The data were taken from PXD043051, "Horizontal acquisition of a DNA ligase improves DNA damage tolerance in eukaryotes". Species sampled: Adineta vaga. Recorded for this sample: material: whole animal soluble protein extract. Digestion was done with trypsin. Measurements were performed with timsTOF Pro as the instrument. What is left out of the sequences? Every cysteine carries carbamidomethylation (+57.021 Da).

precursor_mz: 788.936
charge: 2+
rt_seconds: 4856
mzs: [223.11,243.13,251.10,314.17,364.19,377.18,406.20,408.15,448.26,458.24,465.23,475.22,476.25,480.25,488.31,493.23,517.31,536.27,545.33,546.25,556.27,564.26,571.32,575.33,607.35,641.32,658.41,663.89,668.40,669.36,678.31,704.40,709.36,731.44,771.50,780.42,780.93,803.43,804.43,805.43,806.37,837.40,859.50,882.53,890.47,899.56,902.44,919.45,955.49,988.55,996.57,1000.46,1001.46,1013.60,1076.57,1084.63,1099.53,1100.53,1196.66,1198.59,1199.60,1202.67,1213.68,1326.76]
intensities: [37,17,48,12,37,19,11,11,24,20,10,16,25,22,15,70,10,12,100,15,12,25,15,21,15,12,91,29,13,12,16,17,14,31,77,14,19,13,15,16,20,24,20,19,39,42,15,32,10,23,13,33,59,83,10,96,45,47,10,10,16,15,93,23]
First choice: SYIEANQLLGDIIK
Probability correct: 0.50
Other candidates: SYIEANQLLGDLIK 0.50
Mass alone cannot separate the I and L versions.
Observed mass: 1575.857 Da
What each peak is under the best match: 223.11 a2+, 243.13 int. IE, 251.10 b2+, 314.17 int. IEA, 364.19 b3+, 406.20 int. YIE, 465.23 a4+, 475.22 b4-H2O+, 488.31 y4+, 493.23 b4+, 536.27 a5+, 545.33 y5+, 546.25 b5-H2O+, 564.26 b5+, 607.35 y11++, 658.41 y6+, 663.89 y12++, 678.31 b6+, 771.50 y7+, 780.42 p-NH3++, 780.93 p-NH3++ isotope, 806.37 b7+, 882.53 y8-NH3+, 899.56 y8+, 902.44 b8-NH3+, 919.45 b8+, 996.57 y9-NH3+, 1013.60 y9+, 1084.63 y10+, 1196.66 y11-NH3+, 1213.68 y11+, 1326.76 y12+
Probably co-isolated: GTAFVVYEDIFDAK [z=2] - 377.18 b4+, 476.25 b5+, 480.25 y4+, 837.40 y7+, 1000.46 y8+, 1099.53 y9+, 1198.59 y10+